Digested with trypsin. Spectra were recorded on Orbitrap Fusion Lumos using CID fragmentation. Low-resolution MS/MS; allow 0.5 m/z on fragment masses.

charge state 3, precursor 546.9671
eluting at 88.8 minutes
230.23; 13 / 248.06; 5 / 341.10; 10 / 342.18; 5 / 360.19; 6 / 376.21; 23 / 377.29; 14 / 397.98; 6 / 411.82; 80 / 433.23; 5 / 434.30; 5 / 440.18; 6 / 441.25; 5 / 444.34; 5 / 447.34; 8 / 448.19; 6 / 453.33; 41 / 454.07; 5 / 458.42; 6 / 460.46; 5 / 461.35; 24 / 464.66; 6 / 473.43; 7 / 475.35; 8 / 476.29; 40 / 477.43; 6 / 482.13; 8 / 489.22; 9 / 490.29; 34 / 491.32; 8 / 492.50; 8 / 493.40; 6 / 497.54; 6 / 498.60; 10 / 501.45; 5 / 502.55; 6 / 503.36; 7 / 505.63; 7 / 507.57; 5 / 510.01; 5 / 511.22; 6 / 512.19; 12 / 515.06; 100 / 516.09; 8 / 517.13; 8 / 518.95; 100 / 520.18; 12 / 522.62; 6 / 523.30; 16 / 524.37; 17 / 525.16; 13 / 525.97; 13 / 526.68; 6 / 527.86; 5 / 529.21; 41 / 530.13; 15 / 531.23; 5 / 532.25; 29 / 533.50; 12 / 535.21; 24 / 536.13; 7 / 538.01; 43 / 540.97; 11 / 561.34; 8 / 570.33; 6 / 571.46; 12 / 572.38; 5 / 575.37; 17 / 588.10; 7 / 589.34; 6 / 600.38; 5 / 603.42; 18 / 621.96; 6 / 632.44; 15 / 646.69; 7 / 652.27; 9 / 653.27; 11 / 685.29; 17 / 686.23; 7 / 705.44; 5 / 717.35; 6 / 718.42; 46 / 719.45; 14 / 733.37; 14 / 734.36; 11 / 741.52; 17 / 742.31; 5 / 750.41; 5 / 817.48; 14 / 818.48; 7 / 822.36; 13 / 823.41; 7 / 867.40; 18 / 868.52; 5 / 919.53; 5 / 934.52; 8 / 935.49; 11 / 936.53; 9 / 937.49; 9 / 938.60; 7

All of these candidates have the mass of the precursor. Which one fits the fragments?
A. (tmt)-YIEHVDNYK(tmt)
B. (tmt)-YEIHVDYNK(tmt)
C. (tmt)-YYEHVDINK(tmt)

C fits best.

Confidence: very strong, 98%
Labelled peaks:
mz,ion
376.21,y1
411.82,b4^2
461.35,b5^2
490.29,y2
491.32,y2 M+1
518.95,b6^2
540.97,parent-H2O^3
575.37,b7^2
603.42,y3
632.44,b8^2
685.29,b3
686.23,b3 M+1
718.42,y4
719.45,y4 M+1
817.48,y5
818.48,y5 M+1
822.36,b4
823.41,b4 M+1